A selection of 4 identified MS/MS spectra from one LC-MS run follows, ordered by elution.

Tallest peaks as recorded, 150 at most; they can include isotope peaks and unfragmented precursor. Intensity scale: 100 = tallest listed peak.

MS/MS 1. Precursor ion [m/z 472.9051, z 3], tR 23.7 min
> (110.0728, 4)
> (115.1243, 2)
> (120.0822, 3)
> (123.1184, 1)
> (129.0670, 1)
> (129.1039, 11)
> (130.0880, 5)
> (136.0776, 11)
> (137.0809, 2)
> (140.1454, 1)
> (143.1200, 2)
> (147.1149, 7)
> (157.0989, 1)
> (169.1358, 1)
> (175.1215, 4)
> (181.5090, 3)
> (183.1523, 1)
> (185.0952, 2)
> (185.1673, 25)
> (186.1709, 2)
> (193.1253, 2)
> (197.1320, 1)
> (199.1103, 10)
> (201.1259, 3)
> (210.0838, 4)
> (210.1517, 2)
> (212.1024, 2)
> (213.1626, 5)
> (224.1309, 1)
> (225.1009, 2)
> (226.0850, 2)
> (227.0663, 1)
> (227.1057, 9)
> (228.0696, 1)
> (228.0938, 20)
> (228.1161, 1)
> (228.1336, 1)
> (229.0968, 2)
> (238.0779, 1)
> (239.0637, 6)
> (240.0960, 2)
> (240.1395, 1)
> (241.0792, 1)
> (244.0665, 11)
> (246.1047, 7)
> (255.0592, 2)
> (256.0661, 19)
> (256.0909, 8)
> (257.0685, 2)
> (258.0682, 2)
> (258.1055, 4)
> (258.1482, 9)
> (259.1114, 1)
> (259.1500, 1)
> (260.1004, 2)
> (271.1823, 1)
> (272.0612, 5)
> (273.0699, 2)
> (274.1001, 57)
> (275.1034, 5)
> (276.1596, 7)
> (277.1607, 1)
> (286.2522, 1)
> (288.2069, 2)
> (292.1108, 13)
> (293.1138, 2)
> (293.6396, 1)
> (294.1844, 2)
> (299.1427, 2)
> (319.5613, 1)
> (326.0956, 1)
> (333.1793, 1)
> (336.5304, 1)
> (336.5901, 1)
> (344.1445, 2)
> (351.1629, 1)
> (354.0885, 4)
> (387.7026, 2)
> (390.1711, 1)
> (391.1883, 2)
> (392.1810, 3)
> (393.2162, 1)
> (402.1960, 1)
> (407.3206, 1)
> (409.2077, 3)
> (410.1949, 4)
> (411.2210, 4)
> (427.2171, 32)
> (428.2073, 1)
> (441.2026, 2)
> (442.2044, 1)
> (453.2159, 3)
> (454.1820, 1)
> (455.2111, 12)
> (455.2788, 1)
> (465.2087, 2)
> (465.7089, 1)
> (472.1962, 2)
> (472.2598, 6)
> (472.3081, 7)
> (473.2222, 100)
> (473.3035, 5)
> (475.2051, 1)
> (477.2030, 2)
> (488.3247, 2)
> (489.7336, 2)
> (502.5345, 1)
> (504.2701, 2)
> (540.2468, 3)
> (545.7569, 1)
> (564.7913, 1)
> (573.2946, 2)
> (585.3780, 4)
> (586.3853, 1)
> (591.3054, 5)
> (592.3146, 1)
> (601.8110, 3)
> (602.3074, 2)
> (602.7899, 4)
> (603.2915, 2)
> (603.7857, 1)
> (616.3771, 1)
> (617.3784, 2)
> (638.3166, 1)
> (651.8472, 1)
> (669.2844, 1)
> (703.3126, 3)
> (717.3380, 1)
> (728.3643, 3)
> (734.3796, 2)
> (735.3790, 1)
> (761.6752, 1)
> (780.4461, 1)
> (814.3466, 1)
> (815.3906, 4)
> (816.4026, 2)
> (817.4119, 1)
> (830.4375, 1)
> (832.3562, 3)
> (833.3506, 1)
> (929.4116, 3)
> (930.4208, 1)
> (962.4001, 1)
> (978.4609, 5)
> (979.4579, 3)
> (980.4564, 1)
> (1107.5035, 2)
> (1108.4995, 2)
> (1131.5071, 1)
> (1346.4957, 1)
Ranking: {"VIPEYSHSLDEK": "99%"}
Calculated monoisotopic mass: 1415.6933 Da; Bond coverage: 10 of 11; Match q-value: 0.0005; Neutral mass: 1415.693 Da
Peak assignments:
m/z 185.17: a2
m/z 136.08: immonium Y
m/z 129.10: y1-H2O
m/z 258.15: y2-H2O
m/z 147.11: y1
m/z 276.16: y2
m/z 591.31: y5
m/z 130.09: y1-NH3
m/z 978.46: y8
m/z 213.16: b2
m/z 110.07: immonium H
m/z 815.39: y7
m/z 602.79: y10++
m/z 453.22: internal-HSLD
m/z 728.36: y6
m/z 979.46: y8 isotope
m/z 186.17: a2 isotope
m/z 391.19: y3
m/z 504.27: y4
m/z 603.29: y10++ isotope
m/z 137.08: immonium Y isotope
m/z 1107.50: y9
m/z 1108.50: y9 isotope
m/z 489.73: y8++
m/z 573.29: y5-H2O
m/z 477.20: internal-PEYS
m/z 259.15: y2-H2O isotope
m/z 390.17: internal-PEY
m/z 980.46: y8 2nd isotope
m/z 277.16: y2 isotope

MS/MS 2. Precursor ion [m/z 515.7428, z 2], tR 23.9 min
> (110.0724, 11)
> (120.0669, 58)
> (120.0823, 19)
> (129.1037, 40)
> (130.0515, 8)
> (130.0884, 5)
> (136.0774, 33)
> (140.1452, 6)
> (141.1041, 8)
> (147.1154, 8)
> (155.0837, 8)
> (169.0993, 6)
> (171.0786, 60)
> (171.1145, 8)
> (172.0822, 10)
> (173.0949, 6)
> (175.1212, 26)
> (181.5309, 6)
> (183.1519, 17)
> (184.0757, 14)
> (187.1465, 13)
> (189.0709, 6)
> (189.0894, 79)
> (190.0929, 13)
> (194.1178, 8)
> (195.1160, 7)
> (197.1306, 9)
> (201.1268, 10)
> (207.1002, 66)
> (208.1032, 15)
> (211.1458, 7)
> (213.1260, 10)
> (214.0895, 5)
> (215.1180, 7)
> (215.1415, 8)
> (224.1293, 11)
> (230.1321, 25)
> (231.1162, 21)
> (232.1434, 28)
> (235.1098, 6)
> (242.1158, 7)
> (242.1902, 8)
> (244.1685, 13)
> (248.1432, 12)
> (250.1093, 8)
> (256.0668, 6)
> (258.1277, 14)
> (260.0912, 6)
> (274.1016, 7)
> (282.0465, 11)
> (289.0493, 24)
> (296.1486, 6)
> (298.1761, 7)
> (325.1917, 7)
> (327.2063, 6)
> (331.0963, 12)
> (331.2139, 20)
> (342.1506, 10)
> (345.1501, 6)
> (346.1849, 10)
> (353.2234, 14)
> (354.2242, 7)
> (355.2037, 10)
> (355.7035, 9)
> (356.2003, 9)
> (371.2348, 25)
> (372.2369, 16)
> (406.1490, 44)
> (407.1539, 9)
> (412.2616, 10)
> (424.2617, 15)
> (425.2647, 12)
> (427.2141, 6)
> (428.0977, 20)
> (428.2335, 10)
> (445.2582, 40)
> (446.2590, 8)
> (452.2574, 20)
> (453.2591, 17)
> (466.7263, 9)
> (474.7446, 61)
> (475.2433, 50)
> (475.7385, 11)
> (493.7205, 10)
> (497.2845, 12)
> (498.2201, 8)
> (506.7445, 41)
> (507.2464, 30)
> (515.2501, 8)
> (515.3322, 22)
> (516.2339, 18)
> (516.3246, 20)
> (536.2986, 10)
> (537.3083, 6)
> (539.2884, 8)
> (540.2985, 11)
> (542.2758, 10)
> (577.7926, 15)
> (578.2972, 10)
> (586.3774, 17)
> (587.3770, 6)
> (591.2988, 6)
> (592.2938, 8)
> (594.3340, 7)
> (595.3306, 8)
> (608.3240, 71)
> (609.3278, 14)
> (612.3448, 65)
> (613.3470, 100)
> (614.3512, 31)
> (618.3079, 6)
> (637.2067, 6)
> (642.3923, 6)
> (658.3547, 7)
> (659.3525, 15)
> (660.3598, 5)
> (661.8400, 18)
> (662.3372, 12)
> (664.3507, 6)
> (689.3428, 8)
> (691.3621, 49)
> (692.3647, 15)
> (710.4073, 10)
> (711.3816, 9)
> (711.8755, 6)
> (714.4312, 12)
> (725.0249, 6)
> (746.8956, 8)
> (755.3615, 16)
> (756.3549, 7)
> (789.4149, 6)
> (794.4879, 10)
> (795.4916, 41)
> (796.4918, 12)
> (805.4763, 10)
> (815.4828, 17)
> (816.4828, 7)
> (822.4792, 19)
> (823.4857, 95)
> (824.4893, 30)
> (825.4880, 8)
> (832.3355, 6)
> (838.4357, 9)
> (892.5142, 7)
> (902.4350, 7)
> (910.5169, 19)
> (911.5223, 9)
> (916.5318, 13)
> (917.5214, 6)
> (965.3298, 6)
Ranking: {"QFM[Oxidation]YNVGR": "99%"}
Calculated monoisotopic mass: 1029.4702 Da; Bond coverage: 7 of 7; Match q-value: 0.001; Neutral mass: 1029.471 Da
Peak assignments:
m/z 608.32: y5
m/z 691.36: y6-CH4SO
m/z 406.15: b3-NH3
m/z 506.74: parent-H2O++
m/z 445.26: y4
m/z 136.08: immonium Y
m/z 507.25: parent-H2O++ isotope
m/z 232.14: y2
m/z 175.12: y1
m/z 331.21: y3
m/z 120.08: immonium F
m/z 755.36: y6
m/z 692.36: y6-CH4SO isotope
m/z 609.33: y5 isotope
m/z 258.13: b2-H2O
m/z 248.14: a2
m/z 428.23: y4-NH3
m/z 838.44: y7-CH4SO
m/z 407.15: b3-NH3 isotope
m/z 446.26: y4 isotope
m/z 215.12: y2-NH3
m/z 902.44: y7
m/z 296.15: y5-NH3++
m/z 591.30: y5-NH3

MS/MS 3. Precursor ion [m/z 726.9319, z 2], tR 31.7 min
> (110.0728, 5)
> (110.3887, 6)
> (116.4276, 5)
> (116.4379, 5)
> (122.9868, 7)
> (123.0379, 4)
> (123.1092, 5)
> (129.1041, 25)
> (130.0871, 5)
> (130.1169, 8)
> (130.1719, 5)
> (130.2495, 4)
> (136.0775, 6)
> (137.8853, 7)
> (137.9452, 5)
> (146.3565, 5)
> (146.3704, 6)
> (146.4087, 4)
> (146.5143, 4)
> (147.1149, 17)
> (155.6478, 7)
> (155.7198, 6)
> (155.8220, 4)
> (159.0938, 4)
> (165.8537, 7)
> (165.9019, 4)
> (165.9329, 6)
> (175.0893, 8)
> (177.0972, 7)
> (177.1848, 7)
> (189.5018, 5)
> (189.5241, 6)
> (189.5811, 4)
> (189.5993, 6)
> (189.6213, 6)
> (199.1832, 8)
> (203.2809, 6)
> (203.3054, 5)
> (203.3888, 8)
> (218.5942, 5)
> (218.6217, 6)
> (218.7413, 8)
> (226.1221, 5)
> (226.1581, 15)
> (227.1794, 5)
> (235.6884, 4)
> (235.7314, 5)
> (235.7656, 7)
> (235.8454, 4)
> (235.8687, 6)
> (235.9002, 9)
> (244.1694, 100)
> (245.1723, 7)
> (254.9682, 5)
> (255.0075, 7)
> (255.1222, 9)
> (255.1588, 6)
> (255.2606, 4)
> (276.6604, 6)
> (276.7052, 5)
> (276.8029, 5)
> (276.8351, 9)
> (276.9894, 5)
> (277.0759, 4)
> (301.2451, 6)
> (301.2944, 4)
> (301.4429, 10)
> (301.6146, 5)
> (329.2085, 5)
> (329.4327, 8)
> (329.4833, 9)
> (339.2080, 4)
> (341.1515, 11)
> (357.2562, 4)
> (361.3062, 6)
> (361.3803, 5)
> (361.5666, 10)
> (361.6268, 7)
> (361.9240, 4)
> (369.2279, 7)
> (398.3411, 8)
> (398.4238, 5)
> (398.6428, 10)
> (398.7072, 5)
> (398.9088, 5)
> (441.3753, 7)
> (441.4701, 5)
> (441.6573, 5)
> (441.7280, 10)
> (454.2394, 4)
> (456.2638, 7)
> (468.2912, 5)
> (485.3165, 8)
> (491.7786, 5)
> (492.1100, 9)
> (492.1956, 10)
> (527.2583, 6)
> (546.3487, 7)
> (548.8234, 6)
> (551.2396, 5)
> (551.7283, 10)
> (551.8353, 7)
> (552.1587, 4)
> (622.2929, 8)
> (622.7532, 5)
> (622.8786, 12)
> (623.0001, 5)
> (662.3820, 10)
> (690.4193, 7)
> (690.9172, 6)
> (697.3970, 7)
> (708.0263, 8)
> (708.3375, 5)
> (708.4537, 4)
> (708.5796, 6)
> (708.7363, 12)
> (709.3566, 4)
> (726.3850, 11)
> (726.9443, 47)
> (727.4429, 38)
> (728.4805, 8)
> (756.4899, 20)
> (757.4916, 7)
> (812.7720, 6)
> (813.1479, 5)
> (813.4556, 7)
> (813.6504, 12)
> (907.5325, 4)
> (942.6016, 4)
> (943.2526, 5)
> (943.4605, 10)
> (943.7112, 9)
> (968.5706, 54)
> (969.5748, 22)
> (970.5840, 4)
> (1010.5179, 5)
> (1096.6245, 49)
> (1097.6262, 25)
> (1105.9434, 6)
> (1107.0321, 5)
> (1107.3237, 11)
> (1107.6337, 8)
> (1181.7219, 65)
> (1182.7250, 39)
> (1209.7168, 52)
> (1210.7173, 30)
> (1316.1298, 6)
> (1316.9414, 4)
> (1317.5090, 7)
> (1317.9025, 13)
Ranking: {"ILYRPIPDQLPK": "99%"}
Calculated monoisotopic mass: 1451.8500 Da; Bond coverage: 7 of 11; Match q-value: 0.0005; Neutral mass: 1451.849 Da
Peak assignments:
m/z 244.17: y2
m/z 1181.72: a10
m/z 968.57: b8
m/z 1209.72: b10
m/z 1096.62: b9
m/z 726.94: parent++
m/z 1182.73: a10 isotope
m/z 727.44: parent++ isotope
m/z 1210.72: b10 isotope
m/z 1097.63: b9 isotope
m/z 129.10: y1-H2O
m/z 969.57: b8 isotope
m/z 756.49: b6
m/z 147.11: y1
m/z 226.16: y2-H2O
m/z 341.15: internal-PDQ
m/z 485.32: y4
m/z 199.18: a2
m/z 757.49: b6 isotope
m/z 697.40: y6
m/z 245.17: y2 isotope
m/z 546.35: b4
m/z 136.08: immonium Y
m/z 548.82: b9++
m/z 468.29: y4-NH3
m/z 227.18: b2
m/z 130.09: y1-NH3
m/z 970.58: b8 2nd isotope
m/z 907.53: y8
m/z 454.24: internal-IPDQ
m/z 339.21: internal-QLP
m/z 357.26: y3

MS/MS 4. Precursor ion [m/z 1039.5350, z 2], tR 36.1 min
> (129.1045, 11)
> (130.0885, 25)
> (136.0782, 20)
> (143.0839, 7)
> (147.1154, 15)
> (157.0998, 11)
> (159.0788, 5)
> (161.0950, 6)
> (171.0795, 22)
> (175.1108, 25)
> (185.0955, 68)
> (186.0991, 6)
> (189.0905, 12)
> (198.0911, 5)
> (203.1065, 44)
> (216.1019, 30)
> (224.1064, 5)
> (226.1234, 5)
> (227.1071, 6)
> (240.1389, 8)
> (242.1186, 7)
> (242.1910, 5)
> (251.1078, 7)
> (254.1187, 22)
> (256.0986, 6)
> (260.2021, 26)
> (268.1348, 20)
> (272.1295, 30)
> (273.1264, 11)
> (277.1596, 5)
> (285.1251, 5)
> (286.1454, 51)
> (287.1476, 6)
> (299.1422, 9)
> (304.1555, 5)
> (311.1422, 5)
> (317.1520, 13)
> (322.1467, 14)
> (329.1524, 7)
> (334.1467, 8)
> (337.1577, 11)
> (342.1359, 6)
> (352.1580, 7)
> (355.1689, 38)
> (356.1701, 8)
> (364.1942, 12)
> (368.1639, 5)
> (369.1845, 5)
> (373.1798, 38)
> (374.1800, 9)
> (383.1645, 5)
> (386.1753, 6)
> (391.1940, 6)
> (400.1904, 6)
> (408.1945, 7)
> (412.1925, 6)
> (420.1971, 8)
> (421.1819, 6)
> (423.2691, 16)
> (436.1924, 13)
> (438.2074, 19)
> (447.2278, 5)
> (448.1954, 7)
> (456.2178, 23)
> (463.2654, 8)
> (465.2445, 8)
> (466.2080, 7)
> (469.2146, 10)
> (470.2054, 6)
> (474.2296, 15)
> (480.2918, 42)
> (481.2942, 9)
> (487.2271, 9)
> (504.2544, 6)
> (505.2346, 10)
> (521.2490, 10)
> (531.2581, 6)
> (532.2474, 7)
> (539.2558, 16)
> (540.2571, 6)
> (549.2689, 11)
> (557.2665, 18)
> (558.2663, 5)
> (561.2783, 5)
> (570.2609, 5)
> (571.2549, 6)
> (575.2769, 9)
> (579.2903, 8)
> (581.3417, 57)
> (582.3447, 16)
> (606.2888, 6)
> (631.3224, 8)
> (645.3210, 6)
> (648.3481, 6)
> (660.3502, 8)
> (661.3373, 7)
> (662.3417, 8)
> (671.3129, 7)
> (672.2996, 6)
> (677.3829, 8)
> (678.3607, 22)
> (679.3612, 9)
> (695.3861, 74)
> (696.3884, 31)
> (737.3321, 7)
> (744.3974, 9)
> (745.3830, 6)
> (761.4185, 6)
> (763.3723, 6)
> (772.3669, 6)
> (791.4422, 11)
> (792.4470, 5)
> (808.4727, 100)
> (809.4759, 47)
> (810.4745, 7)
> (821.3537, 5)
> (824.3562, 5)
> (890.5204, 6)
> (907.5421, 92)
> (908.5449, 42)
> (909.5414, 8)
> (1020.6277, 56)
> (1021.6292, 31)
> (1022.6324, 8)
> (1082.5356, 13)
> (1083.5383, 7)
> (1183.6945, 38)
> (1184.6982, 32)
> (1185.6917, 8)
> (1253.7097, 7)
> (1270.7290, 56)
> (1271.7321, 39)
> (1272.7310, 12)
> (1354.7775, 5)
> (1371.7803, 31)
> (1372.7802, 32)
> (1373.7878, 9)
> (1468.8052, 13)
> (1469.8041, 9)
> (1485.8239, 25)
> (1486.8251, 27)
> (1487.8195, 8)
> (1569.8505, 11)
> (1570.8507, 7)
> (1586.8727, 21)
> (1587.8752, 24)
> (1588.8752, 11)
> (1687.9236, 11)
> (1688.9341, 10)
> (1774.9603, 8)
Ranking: {"TTTSTTNTSYIVLNTGYLK": "99%"}
Calculated monoisotopic mass: 2077.0579 Da; Bond coverage: 17 of 18; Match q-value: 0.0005; Neutral mass: 2077.055 Da
Peak assignments:
m/z 808.47: y7
m/z 907.54: y8
m/z 695.39: y6
m/z 185.10: b2-H2O
m/z 581.34: y5
m/z 1270.73: y11
m/z 1020.63: y9
m/z 286.15: b3-H2O
m/z 809.48: y7 isotope
m/z 203.11: b2
m/z 480.29: y4
m/z 908.54: y8 isotope
m/z 1271.73: y11 isotope
m/z 1183.69: y10
m/z 373.18: b4-H2O
m/z 1184.70: y10 isotope
m/z 1372.78: y12 isotope
m/z 1371.78: y12
m/z 1021.63: y9 isotope
m/z 696.39: y6 isotope
m/z 1486.83: y13 isotope
m/z 260.20: y2
m/z 175.11: a2
m/z 1485.82: y13
m/z 130.09: y1-NH3
m/z 1587.88: y14 isotope
m/z 678.36: y6-NH3
m/z 1586.87: y14
m/z 136.08: immonium Y
m/z 582.34: y5 isotope
m/z 423.27: y3
m/z 474.23: b5-H2O
m/z 147.12: y1
m/z 322.15: internal-TGY
m/z 436.19: internal-NTGY
m/z 317.15: internal-TTN
m/z 1468.81: y13-NH3
m/z 1272.73: y11 2nd isotope
m/z 364.19: internal-SYI
m/z 1687.92: y15
m/z 1569.85: y14-NH3
m/z 129.10: y1-H2O
m/z 1588.88: y14 2nd isotope
m/z 273.13: internal-NTG
m/z 791.44: y7-NH3
m/z 1688.93: y15 isotope
m/z 299.14: internal-TTN-H2O
m/z 481.29: y4 isotope
m/z 374.18: b4-H2O isotope
m/z 1469.80: y13-NH3 isotope
m/z 1373.79: y12 2nd isotope
m/z 575.28: b6-H2O
m/z 679.36: y6-NH3 isotope
m/z 1487.82: y13 2nd isotope
m/z 1185.69: y10 2nd isotope
m/z 463.27: y4-NH3
m/z 909.54: y8 2nd isotope
m/z 465.24: internal-TSYI
m/z 677.38: y12-H2O++
m/z 1774.96: y16
m/z 1022.63: y9 2nd isotope
m/z 334.15: internal-TSY-H2O
m/z 1570.85: y14-NH3 isotope
m/z 1253.71: y11-NH3
m/z 810.47: y7 2nd isotope
m/z 352.16: internal-TSY
m/z 391.19: b4
m/z 890.52: y8-NH3
m/z 287.15: b3-H2O isotope
m/z 186.10: b2-H2O isotope
m/z 792.45: y7-NH3 isotope
m/z 242.19: y2-H2O
m/z 304.16: b3

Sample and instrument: The sample was prepared from Drosophila melanogaster. S2 cells transfected with HA- or Flag-tagged Gox; RIPA lysis; immunoprecipitation with antibody magnetic beads; digestion; nanoLC C18 with LTQ-Orbitrap Velos Pro (CID, experiment 1) or Orbitrap Eclipse with Aurora column (HCD, experiments 2-3), data-dependent. The sample: strain: Schneider 2 (S2) cells; material: cultured cells; medium: Sf-900II serum-free medium. Digestion was done with trypsin.